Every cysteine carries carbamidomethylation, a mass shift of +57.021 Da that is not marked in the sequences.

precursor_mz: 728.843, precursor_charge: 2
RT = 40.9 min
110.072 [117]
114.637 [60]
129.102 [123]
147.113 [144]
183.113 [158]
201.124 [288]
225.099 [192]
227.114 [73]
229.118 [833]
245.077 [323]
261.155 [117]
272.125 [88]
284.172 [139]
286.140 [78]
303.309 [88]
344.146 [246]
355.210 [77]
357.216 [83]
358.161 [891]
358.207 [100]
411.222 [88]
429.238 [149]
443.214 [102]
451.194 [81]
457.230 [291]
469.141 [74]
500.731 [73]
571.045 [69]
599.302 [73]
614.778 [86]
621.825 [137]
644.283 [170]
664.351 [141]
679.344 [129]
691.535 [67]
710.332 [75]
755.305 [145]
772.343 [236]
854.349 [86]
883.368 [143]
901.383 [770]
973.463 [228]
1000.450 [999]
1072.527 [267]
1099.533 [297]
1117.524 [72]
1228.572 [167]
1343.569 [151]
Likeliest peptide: IDEVVEQCEAHK (high)
Modifications: only the fixed ones
Explained intensity: 70%
Backbone bonds with an ion: 9 of 11
Neutral mass: 1455.671 Da
Order not shown by the fragments: I1-D2, C8-E9
Peak assignments: 147.113 -> y1; 284.172 -> y2; 355.210 -> y3; 644.283 -> y5; 772.343 -> y6; 901.383 -> y7; 451.194 -> y7++; 1000.450 -> y8; 500.731 -> y8++; 1099.533 -> y9; 1228.572 -> y10; 614.778 -> y10++; 229.118 -> b2; 358.161 -> b3; 457.230 -> b4; 129.102 -> y1-H2O; 755.305 -> y6-NH3; 883.368 -> y7-H2O; 201.124 -> a2; 245.077 -> internal DE; 344.146 -> internal DEV; 443.214 -> internal DEVV; 110.072 -> immonium H

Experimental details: The peptides come from proteins digested with trypsin. The peptide ions were fragmented by HCD.